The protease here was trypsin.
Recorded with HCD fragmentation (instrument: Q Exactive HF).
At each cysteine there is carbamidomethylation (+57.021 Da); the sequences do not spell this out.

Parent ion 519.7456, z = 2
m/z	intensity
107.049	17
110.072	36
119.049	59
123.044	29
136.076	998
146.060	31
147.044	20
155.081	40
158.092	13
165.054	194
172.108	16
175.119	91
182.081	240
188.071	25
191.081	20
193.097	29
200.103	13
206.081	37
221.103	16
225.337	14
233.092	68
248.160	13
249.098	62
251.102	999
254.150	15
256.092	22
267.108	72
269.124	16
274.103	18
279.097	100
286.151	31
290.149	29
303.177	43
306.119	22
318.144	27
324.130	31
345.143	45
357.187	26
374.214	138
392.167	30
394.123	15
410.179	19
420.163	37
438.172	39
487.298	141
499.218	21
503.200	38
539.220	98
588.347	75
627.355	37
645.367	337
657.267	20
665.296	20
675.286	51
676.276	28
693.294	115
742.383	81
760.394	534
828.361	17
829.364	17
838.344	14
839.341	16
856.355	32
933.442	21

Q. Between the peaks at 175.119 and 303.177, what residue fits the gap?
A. For a gap of 128.058, the match is glutamine (Q), with residue mass 128.059.

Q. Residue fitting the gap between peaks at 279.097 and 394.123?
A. Gap 115.026: aspartate (D), residue mass 115.027.

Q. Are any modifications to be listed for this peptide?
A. None.

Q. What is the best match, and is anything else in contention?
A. DYDGTLAQR
Confidence in the match: confident

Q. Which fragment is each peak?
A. 136.076 imm Y | 158.092 y1-NH3 | 172.108 int(AQ-CO) | 175.119 y1 | 200.103 int(AQ) | 251.102 a2 | 256.092 int(DGT-H2O) | 274.103 int(DGT) | 279.097 b2 | 286.151 y2-NH3 | 303.177 y2 | 357.187 y3-NH3 | 374.214 y3 | 394.123 b3 | 487.298 y4 | 588.347 y5 | 627.355 y6-H2O | 645.367 y6 | 742.383 y7-H2O | 760.394 y7

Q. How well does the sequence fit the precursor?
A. -1.1 ppm, based on a calculated m/z of 519.7462.